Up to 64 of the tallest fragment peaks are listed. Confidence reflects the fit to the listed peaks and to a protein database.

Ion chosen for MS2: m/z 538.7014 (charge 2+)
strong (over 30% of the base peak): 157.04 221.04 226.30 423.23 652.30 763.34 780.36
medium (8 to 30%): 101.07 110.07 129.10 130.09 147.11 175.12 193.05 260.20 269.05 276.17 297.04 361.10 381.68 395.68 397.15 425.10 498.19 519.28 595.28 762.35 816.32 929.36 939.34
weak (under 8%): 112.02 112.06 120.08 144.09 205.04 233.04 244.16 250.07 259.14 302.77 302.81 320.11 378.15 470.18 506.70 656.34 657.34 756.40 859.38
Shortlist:
* M[+15.9949]C[+45.9877]QGGDFTR | almost certain, 99%
Modified residues: oxidation on M1 and methylthio (MMTS) blocking on C2; Intensity explained: 50%; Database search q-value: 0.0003; Precursor neutral mass: 1075.388 Da
Labelled peaks: 101.07 -> immonium Q | 120.08 -> immonium F | 175.12 -> y1 | 233.04 -> b2-CH4SO | 259.14 -> y2-NH3 | 269.05 -> a2 | 276.17 -> y2 | 297.04 -> b2 | 361.10 -> b3-CH4SO | 381.68 -> y7-H2O 2+ | 423.23 -> y3 | 425.10 -> b3 | 595.28 -> y5 | 652.30 -> y6 | 762.35 -> y7-H2O | 763.34 -> y7-NH3 | 780.36 -> y7 | 929.36 -> y8

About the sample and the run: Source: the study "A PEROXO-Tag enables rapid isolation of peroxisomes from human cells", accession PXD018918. Organism of origin: Homo sapiens. The study introduces a peroxisome-targeted 3XHA epitope tag (PEROXO-Tag) and an anti-HA immunoprecipitation workflow for rapid isolation of peroxisomes from HEK293T cells, characterised by proteomics. Sample details: strain: HEK293T; material: whole-cell lysate; extract: none (whole-cell digest); pool: Control-PEROXO and HA-PEROXO cells combined, high pH fractionated. Protease: trypsin. Mass spectrometer: Q Exactive HF-X.